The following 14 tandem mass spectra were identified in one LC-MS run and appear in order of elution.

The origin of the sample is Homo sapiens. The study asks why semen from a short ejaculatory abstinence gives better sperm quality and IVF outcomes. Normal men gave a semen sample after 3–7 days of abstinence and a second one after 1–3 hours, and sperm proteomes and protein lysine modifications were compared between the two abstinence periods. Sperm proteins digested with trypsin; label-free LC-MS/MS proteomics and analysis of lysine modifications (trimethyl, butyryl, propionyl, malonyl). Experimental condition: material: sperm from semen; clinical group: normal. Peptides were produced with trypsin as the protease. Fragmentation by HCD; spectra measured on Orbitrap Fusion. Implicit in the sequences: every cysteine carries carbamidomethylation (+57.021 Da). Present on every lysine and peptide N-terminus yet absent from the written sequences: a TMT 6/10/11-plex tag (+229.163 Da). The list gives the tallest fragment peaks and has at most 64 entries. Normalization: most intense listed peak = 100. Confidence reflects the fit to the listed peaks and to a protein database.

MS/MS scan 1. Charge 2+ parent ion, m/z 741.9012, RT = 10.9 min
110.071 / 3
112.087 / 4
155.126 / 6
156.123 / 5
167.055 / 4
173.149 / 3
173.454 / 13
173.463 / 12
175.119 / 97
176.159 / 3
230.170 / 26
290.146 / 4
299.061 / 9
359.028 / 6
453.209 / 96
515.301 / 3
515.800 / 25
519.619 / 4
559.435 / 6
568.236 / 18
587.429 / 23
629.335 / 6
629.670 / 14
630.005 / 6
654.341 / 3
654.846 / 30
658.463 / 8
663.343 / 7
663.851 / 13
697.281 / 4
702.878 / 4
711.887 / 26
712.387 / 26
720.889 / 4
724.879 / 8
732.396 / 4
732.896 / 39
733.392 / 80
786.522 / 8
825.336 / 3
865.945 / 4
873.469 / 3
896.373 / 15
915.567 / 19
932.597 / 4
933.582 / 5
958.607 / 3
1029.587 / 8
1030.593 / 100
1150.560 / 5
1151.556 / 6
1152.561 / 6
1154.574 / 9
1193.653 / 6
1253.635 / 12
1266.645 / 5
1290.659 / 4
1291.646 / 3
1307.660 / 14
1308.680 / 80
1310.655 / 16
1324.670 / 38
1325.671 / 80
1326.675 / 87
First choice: KAQEDYDR 99%
PTMs: only the fixed ones
Intensity explained: 58%
Backbone bonds with an ion: 7 of 7
Peak identities:
| m/z | ion |
|---|---|
| 112.087 | immonium R-NH3 |
| 175.119 | y1 |
| 230.170 | cleaved tag |
| 290.146 | y2 |
| 453.209 | y3 |
| 515.800 | b5++ |
| 559.435 | a1 |
| 568.236 | y4 |
| 587.429 | b1 |
| 654.846 | b7++ |
| 658.463 | b2 |
| 697.281 | y5 |
| 732.896 | parent-H2O++ |
| 733.392 | parent-NH3++ |
| 786.522 | b3 |
| 825.336 | y6 |
| 896.373 | y7 |
| 915.567 | b4 |
| 1030.593 | b5 |
| 1193.653 | b6 |
| 1291.646 | b7-NH3 |
| 1308.680 | b7 |

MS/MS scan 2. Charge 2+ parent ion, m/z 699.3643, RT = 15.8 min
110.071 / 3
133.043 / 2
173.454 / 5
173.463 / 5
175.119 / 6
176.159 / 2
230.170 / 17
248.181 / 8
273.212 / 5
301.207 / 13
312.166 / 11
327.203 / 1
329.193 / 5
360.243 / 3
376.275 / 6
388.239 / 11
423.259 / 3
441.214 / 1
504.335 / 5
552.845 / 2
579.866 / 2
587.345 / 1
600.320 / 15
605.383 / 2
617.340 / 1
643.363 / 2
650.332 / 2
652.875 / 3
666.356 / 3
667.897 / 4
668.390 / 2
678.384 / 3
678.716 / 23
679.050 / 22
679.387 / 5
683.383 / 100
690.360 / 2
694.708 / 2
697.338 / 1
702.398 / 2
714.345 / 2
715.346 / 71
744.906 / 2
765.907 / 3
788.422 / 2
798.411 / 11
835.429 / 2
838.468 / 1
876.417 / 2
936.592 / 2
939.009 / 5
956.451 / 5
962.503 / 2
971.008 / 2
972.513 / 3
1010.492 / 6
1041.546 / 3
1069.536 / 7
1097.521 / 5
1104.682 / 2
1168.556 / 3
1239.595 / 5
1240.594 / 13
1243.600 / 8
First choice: ASPDDPSGLPGR 99%
PTMs: only the fixed ones
Intensity explained: 63%
Backbone bonds with an ion: 7 of 11
Peak identities:
| m/z | ion |
|---|---|
| 175.119 | y1 |
| 230.170 | cleaved tag |
| 273.212 | a1 |
| 301.207 | b1 |
| 312.166 | y3-NH3 |
| 329.193 | y3 |
| 360.243 | a2 |
| 388.239 | b2 |
| 600.320 | b4 |
| 666.356 | y7-NH3 |
| 683.383 | y7 |
| 690.360 | parent-H2O++ |
| 697.338 | b5-H2O |
| 715.346 | b5 |
| 798.411 | y8 |
| 956.451 | b8 |
| 1010.492 | y10 |
| 1041.546 | a9 |
| 1069.536 | b9 |
| 1097.521 | y11 |

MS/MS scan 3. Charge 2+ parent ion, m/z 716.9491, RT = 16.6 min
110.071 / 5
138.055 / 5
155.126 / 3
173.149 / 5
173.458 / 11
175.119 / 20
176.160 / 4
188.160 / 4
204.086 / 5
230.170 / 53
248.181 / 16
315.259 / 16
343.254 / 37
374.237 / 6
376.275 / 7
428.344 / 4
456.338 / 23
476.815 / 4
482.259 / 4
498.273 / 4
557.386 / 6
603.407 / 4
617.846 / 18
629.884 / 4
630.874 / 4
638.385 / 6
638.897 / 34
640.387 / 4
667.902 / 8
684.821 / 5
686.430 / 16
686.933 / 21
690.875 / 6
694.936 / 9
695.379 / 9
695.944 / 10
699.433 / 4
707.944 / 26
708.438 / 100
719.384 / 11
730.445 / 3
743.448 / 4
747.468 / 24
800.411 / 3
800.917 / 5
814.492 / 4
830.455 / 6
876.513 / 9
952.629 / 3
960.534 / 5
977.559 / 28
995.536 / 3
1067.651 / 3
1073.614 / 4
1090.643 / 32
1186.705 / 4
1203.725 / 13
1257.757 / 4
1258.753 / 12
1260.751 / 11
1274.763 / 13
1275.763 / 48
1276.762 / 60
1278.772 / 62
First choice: LITEGASKR 99%
PTMs: only the fixed ones
Intensity explained: 46%
Backbone bonds with an ion: 7 of 8
Peak identities:
| m/z | ion |
|---|---|
| 175.119 | y1 |
| 230.170 | cleaved tag |
| 315.259 | a1 |
| 343.254 | b1 |
| 374.237 | y5++ |
| 428.344 | a2 |
| 456.338 | b2 |
| 557.386 | b3 |
| 686.430 | b4 |
| 707.944 | parent-H2O++ |
| 708.438 | parent-NH3++ |
| 730.445 | y5-NH3 |
| 743.448 | b5 |
| 747.468 | y5 |
| 814.492 | b6 |
| 876.513 | y6 |
| 960.534 | y7-NH3 |
| 977.559 | y7 |
| 1073.614 | y8-NH3 |
| 1090.643 | y8 |

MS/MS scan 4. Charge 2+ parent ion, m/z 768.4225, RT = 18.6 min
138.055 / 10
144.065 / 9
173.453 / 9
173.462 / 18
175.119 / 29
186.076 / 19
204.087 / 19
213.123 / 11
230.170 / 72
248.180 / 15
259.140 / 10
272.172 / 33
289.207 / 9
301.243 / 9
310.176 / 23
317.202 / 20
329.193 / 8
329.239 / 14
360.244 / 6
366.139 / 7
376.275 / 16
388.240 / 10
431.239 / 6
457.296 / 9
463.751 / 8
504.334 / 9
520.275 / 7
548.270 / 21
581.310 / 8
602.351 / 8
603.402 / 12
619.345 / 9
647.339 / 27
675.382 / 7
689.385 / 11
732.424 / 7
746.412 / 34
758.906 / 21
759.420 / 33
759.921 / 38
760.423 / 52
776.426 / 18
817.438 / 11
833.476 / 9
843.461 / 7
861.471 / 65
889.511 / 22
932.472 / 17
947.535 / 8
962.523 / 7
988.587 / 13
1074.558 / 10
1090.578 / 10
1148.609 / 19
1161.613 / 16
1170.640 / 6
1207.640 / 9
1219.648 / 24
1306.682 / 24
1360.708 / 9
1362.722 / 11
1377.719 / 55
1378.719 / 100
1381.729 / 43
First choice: SACVLTTQAVTR 99%
PTMs: only the fixed ones
Intensity explained: 47%
Backbone bonds with an ion: 10 of 11
Peak identities:
| m/z | ion |
|---|---|
| 175.119 | y1 |
| 230.170 | cleaved tag |
| 259.140 | y2-NH3 |
| 289.207 | a1 |
| 317.202 | b1 |
| 360.244 | a2 |
| 388.240 | b2 |
| 520.275 | a3 |
| 548.270 | b3 |
| 619.345 | a4 |
| 647.339 | b4 |
| 675.382 | y6 |
| 732.424 | a5 |
| 759.420 | parent-H2O++ |
| 759.921 | parent-H2O++ M+1 |
| 760.423 | b5 |
| 776.426 | y7 |
| 833.476 | a6 |
| 843.461 | b6-H2O |
| 861.471 | b6 |
| 889.511 | y8 |
| 962.523 | b7 |
| 988.587 | y9 |
| 1090.578 | b8 |
| 1148.609 | y10 |
| 1161.613 | b9 |
| 1219.648 | y11 |

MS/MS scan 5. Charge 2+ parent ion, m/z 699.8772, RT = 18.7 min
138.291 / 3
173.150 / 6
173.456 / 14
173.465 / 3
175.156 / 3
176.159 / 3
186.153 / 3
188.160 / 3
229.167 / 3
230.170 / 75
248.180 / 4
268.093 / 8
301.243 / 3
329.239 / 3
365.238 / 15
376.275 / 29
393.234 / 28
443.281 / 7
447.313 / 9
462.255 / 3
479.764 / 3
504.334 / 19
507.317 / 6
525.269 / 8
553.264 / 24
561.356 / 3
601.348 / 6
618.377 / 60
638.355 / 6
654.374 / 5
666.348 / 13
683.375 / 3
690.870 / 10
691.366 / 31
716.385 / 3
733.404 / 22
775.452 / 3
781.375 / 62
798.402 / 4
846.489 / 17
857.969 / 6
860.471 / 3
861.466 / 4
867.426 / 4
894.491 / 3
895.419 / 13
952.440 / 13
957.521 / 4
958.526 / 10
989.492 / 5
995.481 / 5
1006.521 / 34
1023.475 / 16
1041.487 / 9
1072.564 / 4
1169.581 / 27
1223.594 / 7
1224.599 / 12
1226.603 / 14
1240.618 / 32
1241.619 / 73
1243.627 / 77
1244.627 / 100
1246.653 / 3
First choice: YCLDNGAK 99%
PTMs: only the fixed ones
Intensity explained: 52%
Backbone bonds with an ion: 7 of 7
Peak identities:
| m/z | ion |
|---|---|
| 230.170 | cleaved tag |
| 365.238 | a1 |
| 376.275 | y1 |
| 393.234 | b1 |
| 447.313 | y2 |
| 504.334 | y3 |
| 525.269 | a2 |
| 553.264 | b2 |
| 601.348 | y4-NH3 |
| 618.377 | y4 |
| 638.355 | a3 |
| 666.348 | b3 |
| 690.870 | parent-H2O++ |
| 691.366 | parent-NH3++ |
| 733.404 | y5 |
| 781.375 | b4 |
| 846.489 | y6 |
| 867.426 | a5 |
| 895.419 | b5 |
| 952.440 | b6 |
| 989.492 | y7-NH3 |
| 995.481 | a7 |
| 1006.521 | y7 |
| 1023.475 | b7 |

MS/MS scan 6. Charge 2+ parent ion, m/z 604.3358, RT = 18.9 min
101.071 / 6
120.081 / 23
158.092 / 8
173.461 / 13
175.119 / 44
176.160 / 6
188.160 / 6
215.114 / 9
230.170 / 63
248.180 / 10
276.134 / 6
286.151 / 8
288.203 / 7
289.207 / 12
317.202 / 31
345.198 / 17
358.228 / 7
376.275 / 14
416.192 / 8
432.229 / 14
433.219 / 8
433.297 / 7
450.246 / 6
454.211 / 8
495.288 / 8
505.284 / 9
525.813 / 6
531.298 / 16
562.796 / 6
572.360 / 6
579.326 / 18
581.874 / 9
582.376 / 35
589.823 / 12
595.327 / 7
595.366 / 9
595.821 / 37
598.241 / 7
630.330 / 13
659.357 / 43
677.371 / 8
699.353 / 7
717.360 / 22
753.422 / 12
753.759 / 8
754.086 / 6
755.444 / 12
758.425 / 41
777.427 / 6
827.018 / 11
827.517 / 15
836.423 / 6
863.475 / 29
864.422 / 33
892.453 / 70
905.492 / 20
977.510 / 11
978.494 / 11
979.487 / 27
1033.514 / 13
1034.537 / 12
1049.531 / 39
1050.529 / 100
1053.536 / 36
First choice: DSVQVFQR 99%
PTMs: only the fixed ones
Intensity explained: 38%
Backbone bonds with an ion: 7 of 7
Peak identities:
| m/z | ion |
|---|---|
| 101.071 | immonium Q |
| 120.081 | immonium F |
| 158.092 | y1-NH3 |
| 175.119 | y1 |
| 230.170 | cleaved tag |
| 286.151 | y2-NH3 |
| 317.202 | a1 |
| 345.198 | b1 |
| 432.229 | b2 |
| 433.219 | y3-NH3 |
| 450.246 | y3 |
| 531.298 | b3 |
| 595.327 | parent-H2O++ |
| 595.821 | parent-NH3++ |
| 659.357 | b4 |
| 677.371 | y5 |
| 758.425 | b5 |
| 863.475 | y7 |
| 905.492 | b6 |

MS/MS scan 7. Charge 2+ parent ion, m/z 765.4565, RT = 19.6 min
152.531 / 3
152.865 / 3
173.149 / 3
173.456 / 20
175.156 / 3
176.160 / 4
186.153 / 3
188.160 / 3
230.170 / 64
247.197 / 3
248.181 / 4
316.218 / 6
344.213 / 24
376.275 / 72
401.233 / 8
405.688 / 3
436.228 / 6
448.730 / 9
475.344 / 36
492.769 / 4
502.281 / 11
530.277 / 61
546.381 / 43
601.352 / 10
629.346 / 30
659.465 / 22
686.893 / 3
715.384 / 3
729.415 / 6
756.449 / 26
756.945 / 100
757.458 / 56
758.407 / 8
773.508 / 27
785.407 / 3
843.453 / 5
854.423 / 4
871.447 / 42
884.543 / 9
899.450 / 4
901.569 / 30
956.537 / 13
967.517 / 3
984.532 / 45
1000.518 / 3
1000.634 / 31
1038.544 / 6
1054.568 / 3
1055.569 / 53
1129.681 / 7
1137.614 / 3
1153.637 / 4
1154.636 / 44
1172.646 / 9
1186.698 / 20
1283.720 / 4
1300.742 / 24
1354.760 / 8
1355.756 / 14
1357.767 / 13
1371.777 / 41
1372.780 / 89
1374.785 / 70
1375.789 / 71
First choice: NGEVQNLAVK 99%
PTMs: only the fixed ones
Intensity explained: 63%
Backbone bonds with an ion: 9 of 9
Peak identities:
| m/z | ion |
|---|---|
| 230.170 | cleaved tag |
| 316.218 | a1 |
| 344.213 | b1 |
| 376.275 | y1 |
| 401.233 | b2 |
| 475.344 | y2 |
| 502.281 | a3 |
| 530.277 | b3 |
| 546.381 | y3 |
| 601.352 | a4 |
| 629.346 | b4 |
| 659.465 | y4 |
| 756.449 | parent-H2O++ |
| 756.945 | parent-NH3++ |
| 773.508 | y5 |
| 843.453 | a6 |
| 854.423 | b6-NH3 |
| 871.447 | b6 |
| 884.543 | y6-NH3 |
| 901.569 | y6 |
| 956.537 | a7 |
| 984.532 | b7 |
| 1000.634 | y7 |
| 1038.544 | b8-NH3 |
| 1055.569 | b8 |
| 1129.681 | y8 |
| 1137.614 | b9-NH3 |
| 1154.636 | b9 |
| 1186.698 | y9 |

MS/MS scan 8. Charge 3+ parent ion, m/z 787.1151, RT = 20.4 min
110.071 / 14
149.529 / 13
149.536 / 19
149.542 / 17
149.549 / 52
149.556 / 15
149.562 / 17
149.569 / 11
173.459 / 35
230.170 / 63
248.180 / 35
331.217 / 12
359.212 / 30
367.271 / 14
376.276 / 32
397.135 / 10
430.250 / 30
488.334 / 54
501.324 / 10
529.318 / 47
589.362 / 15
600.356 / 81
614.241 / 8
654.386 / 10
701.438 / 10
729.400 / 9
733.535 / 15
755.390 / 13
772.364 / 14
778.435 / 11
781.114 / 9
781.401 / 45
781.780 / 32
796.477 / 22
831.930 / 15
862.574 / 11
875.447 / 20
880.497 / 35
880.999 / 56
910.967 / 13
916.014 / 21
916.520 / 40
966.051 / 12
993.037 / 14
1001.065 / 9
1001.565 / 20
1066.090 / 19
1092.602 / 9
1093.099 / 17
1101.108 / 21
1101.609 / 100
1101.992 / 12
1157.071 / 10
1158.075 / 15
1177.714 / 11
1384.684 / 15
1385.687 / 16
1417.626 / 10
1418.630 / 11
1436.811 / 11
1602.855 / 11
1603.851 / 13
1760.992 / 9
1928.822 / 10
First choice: EAVAPVQEESDLEKK 99%
PTMs: only the fixed ones
Intensity explained: 47%
Backbone bonds with an ion: 10 of 14
Peak identities:
| m/z | ion |
|---|---|
| 230.170 | cleaved tag |
| 331.217 | a1 |
| 359.212 | b1 |
| 367.271 | y2++ |
| 376.276 | y1 |
| 430.250 | b2 |
| 488.334 | y4++ |
| 501.324 | a3 |
| 529.318 | b3 |
| 589.362 | y6++ |
| 600.356 | b4 |
| 733.535 | y2 |
| 781.114 | parent-H2O+++ |
| 796.477 | b6 |
| 862.574 | y3 |
| 880.497 | y11++ |
| 880.999 | y11++ M+1 |
| 916.014 | y12++ |
| 916.520 | y12++ M+1 |
| 1001.065 | y14++ |
| 1001.565 | y14++ M+1 |
| 1177.714 | y6 |
| 1384.684 | b11 |
| 1385.687 | b11 M+1 |

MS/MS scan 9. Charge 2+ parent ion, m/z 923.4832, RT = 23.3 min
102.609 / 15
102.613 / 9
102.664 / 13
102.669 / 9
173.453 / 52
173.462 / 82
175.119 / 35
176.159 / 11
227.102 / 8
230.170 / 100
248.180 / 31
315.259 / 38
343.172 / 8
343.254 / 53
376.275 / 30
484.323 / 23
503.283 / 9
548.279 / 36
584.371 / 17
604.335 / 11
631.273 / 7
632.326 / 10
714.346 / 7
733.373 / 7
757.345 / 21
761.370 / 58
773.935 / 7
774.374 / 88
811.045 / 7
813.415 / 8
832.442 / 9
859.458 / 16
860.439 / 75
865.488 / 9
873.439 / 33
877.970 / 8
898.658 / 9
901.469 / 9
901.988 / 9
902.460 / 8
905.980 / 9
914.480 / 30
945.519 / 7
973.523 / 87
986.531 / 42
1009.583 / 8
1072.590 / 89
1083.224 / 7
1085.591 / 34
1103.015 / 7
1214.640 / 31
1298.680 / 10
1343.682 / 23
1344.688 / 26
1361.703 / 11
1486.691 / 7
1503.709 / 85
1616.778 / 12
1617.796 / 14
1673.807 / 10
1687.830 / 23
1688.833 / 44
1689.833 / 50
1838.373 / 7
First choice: ICEEVIVPESTNAR 99%
PTMs: only the fixed ones
Intensity explained: 64%
Backbone bonds with an ion: 9 of 13
Peak identities:
| m/z | ion |
|---|---|
| 175.119 | y1 |
| 227.102 | int. PE |
| 230.170 | cleaved tag |
| 315.259 | a1 |
| 343.172 | y3-NH3 |
| 343.254 | b1 |
| 503.283 | b2 |
| 548.279 | y5 |
| 604.335 | a3 |
| 632.326 | b3 |
| 733.373 | a4 |
| 757.345 | y7-NH3 |
| 761.370 | b4 |
| 774.374 | y7 |
| 832.442 | a5 |
| 860.439 | b5 |
| 873.439 | y8 |
| 914.480 | parent-H2O++ |
| 973.523 | b6 |
| 986.531 | y9 |
| 1072.590 | b7 |
| 1085.591 | y10 |
| 1214.640 | y11 |
| 1298.680 | b9 |
| 1343.682 | y12 |
| 1344.688 | y12 M+1 |
| 1486.691 | y13-NH3 |
| 1503.709 | y13 |

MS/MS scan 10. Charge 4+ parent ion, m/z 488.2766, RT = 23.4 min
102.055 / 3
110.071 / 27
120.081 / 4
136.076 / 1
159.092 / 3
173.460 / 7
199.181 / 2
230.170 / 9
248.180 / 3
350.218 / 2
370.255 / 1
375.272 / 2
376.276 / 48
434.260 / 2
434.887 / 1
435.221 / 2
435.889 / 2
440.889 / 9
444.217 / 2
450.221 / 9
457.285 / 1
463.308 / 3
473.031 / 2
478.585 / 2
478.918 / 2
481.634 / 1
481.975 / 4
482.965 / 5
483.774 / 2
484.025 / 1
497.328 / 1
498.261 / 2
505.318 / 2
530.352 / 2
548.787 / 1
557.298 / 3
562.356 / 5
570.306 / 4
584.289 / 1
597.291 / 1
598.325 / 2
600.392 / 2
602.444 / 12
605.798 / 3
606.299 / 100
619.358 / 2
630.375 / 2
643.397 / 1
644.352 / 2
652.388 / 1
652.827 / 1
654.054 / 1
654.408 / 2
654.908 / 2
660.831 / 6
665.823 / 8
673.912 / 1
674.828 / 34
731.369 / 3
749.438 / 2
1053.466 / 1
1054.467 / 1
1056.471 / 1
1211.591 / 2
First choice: GFFREETDHLIK 99%
PTMs: only the fixed ones
Intensity explained: 72%
Backbone bonds with an ion: 7 of 11
Peak identities:
| m/z | ion |
|---|---|
| 102.055 | immonium E |
| 110.071 | immonium H |
| 120.081 | immonium F |
| 230.170 | cleaved tag |
| 370.255 | y4++ |
| 376.276 | y1 |
| 434.260 | b2 |
| 450.221 | b9+++ |
| 483.774 | parent-H2O++++ |
| 484.025 | parent-NH3++++ |
| 498.261 | b6++ |
| 548.787 | b7++ |
| 597.291 | b8-H2O++ |
| 598.325 | y8-H2O++ |
| 602.444 | y3 |
| 606.299 | b8++ |
| 665.823 | b9-H2O++ |
| 674.828 | b9++ |
| 731.369 | b10++ |
| 1211.591 | b8 |

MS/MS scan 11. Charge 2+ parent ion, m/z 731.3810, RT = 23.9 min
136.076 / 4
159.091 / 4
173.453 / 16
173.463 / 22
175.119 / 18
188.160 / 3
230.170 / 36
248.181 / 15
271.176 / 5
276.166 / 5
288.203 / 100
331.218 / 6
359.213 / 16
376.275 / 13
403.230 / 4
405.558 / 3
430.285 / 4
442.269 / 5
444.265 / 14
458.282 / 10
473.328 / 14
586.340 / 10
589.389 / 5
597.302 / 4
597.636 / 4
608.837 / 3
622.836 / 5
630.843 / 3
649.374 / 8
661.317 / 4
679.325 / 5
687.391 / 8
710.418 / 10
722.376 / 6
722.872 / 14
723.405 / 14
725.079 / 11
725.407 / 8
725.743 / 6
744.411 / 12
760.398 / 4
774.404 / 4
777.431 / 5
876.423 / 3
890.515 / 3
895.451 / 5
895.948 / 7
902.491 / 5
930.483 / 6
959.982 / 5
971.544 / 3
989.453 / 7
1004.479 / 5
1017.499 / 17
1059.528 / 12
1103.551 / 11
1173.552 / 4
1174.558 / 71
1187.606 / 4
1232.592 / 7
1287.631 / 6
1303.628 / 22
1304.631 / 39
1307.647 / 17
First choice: EVQTGWEDLR 99%
PTMs: only the fixed ones
Intensity explained: 51%
Backbone bonds with an ion: 9 of 9
Peak identities:
| m/z | ion |
|---|---|
| 159.091 | immonium W |
| 175.119 | y1 |
| 230.170 | cleaved tag |
| 271.176 | y2-NH3 |
| 288.203 | y2 |
| 331.218 | a1 |
| 359.213 | b1 |
| 403.230 | y3 |
| 430.285 | a2 |
| 458.282 | b2 |
| 586.340 | b3 |
| 687.391 | b4 |
| 722.376 | parent-H2O++ |
| 722.872 | parent-NH3++ |
| 744.411 | b5 |
| 876.423 | y7 |
| 902.491 | a6 |
| 930.483 | b6 |
| 1004.479 | y8 |
| 1059.528 | b7 |
| 1103.551 | y9 |
| 1174.558 | b8 |
| 1287.631 | b9 |

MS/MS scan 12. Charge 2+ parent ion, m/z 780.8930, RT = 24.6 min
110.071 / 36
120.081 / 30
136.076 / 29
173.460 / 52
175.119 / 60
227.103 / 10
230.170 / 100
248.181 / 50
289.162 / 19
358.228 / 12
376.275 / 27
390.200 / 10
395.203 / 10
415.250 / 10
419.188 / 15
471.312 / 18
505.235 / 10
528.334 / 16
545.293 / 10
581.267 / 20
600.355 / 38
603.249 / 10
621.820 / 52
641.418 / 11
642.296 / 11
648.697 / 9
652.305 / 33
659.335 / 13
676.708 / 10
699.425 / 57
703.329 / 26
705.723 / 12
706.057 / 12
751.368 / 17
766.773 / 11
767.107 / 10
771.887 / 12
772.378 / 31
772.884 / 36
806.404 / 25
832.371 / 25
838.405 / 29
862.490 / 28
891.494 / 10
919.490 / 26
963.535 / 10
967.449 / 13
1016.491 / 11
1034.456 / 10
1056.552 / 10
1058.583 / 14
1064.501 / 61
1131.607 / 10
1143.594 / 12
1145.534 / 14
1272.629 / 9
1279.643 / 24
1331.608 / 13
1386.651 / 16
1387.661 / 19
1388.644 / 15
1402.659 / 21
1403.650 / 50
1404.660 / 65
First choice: WENFIHSENR 99%
PTMs: only the fixed ones
Intensity explained: 32%
Backbone bonds with an ion: 8 of 9
Peak identities:
| m/z | ion |
|---|---|
| 110.071 | immonium H |
| 120.081 | immonium F |
| 175.119 | y1 |
| 230.170 | cleaved tag |
| 289.162 | y2 |
| 505.235 | y4 |
| 545.293 | b2 |
| 642.296 | y5 |
| 659.335 | b3 |
| 771.887 | parent-H2O++ |
| 772.378 | parent-NH3++ |
| 772.884 | parent-NH3++ M+1 |
| 806.404 | b4 |
| 891.494 | a5 |
| 919.490 | b5 |
| 1016.491 | y8 |
| 1056.552 | b6 |
| 1145.534 | y9 |
| 1272.629 | b8 |

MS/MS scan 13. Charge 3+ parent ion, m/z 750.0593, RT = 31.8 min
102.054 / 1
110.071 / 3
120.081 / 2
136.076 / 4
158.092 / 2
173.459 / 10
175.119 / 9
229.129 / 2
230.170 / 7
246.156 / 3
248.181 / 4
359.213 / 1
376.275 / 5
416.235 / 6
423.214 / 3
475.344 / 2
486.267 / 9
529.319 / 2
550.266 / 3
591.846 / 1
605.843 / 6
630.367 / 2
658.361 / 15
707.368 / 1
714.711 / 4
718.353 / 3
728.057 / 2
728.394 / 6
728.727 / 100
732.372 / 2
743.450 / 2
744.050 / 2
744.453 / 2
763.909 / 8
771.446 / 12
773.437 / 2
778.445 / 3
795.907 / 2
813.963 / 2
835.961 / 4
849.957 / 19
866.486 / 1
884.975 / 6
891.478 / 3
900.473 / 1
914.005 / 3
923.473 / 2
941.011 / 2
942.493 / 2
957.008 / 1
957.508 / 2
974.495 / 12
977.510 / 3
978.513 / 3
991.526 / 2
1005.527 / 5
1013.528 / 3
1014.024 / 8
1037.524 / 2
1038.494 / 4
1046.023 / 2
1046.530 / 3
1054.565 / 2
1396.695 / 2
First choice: ADLELPWRPLYDM(+15.99)VER 99%
PTMs: oxidation on M13
Intensity explained: 66%
Backbone bonds with an ion: 9 of 15
Peak identities:
| m/z | ion |
|---|---|
| 102.054 | immonium E |
| 136.076 | immonium Y |
| 158.092 | y1-NH3 |
| 175.119 | y1 |
| 230.170 | cleaved tag |
| 416.235 | b2 |
| 486.267 | y4-CH4SO |
| 529.319 | b3 |
| 550.266 | y4 |
| 605.843 | b8++ |
| 630.367 | a4 |
| 658.361 | b4 |
| 728.727 | parent-CH4SO+++ |
| 743.450 | a5 |
| 744.050 | parent-H2O+++ |
| 763.909 | y12-CH4SO++ |
| 771.446 | b5 |
| 795.907 | y12++ |
| 849.957 | b12++ |
| 923.473 | b13++ |
| 942.493 | y15-CH4SO++ |
| 974.495 | y15++ |
| 1037.524 | b15++ |
| 1038.494 | y8 |

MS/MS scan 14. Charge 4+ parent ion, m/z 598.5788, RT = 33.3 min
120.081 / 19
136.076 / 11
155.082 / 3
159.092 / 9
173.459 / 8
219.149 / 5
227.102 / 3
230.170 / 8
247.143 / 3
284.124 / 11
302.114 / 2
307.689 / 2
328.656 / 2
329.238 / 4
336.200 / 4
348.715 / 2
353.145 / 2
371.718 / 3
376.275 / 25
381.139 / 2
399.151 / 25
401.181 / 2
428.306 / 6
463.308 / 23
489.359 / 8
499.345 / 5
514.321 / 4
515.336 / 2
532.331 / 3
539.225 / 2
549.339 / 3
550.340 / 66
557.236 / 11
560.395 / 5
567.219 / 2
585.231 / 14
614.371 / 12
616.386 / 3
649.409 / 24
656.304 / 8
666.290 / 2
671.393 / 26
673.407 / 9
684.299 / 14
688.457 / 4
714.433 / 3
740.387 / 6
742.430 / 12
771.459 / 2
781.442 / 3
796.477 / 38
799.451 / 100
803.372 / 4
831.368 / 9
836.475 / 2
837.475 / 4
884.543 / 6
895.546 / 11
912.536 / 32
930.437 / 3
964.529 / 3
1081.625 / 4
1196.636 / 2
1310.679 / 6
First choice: VVADGAGLPGEDWVFVSSK 99%
PTMs: only the fixed ones
Intensity explained: 81%
Backbone bonds with an ion: 15 of 18
Peak identities:
| m/z | ion |
|---|---|
| 120.081 | immonium F |
| 155.082 | int. PG |
| 159.092 | immonium W |
| 219.149 | int. VF-CO |
| 230.170 | cleaved tag |
| 247.143 | int. VF |
| 284.124 | int. PGE |
| 302.114 | int. DW |
| 329.238 | b1 |
| 376.275 | y1 |
| 399.151 | int. PGED |
| 401.181 | int. DWV |
| 428.306 | b2 |
| 463.308 | y2 |
| 499.345 | b3 |
| 532.331 | y3-H2O |
| 550.340 | y3 |
| 585.231 | int. PGEDW |
| 614.371 | b4 |
| 649.409 | y4 |
| 671.393 | b5 |
| 684.299 | int. PGEDWV |
| 714.433 | a6 |
| 740.387 | y11++ |
| 742.430 | b6 |
| 771.459 | a7 |
| 781.442 | b7-H2O |
| 796.477 | y5 |
| 799.451 | b7 |
| 884.543 | a8 |
| 895.546 | y6 |
| 912.536 | b8 |
| 1081.625 | y7 |
| 1310.679 | b12 |